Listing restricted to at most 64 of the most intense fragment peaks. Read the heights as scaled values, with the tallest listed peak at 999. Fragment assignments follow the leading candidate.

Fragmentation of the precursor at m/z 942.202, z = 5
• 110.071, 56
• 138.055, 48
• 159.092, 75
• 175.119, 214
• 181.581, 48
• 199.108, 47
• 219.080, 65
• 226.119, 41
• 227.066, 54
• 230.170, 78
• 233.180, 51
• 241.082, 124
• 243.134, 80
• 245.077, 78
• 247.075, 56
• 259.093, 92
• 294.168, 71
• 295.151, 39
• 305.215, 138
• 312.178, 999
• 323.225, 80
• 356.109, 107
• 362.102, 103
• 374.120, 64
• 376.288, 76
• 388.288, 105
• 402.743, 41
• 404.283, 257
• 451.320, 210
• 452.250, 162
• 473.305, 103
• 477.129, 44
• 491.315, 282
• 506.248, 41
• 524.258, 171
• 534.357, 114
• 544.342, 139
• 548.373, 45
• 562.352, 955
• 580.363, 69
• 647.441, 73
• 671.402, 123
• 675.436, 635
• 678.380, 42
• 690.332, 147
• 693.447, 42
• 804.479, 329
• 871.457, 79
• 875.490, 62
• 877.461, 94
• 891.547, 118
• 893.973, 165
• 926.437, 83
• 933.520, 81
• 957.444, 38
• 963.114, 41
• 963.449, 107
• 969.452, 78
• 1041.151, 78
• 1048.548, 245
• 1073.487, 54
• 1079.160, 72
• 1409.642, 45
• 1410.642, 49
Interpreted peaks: {"y1": 175.119, "y2": 312.178, "y4": 524.258, "b1": 404.283, "b2": 491.315, "b3": 562.352, "b4": 675.436, "b5": 804.479, "b6": 933.520, "b7": 1048.548, "b10": 1409.642, "y2-H2O": 294.168, "y2-NH3": 295.151, "y4-H2O": 506.248, "y6-H3PO4": 690.332, "b2-H2O": 473.305, "b3-H2O": 544.342, "a1": 376.288, "a3": 534.357, "a4": 647.441, "int. DM-CO": 219.080, "int. ED-H2O": 227.066, "int. EE-H2O": 241.082, "int. LE": 243.134, "int. ED": 245.077, "int. DM": 247.075, "int. EE": 259.093, "int. EED-H2O": 356.109, "int. DMD": 362.102, "int. EED": 374.120, "int. DMDD": 477.129, "Imm-H": 110.071, "intact tag": 305.215, "b10+i": 1410.642}
Candidates, best first:
#1 [TMTpro]-VSALEEDMDDVES[Phospho]S[Phospho]EEEEEEDEK[TMTpro]LERVPS[Phospho]PDHR (70%)
#2 something else (30%)

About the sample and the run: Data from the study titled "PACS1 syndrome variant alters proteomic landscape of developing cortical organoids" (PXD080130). The sample analysed here came from Homo sapiens. Peptides were generated by digestion with trypsin. Acquisition details: instrument Orbitrap Fusion Lumos, fragmentation HCD.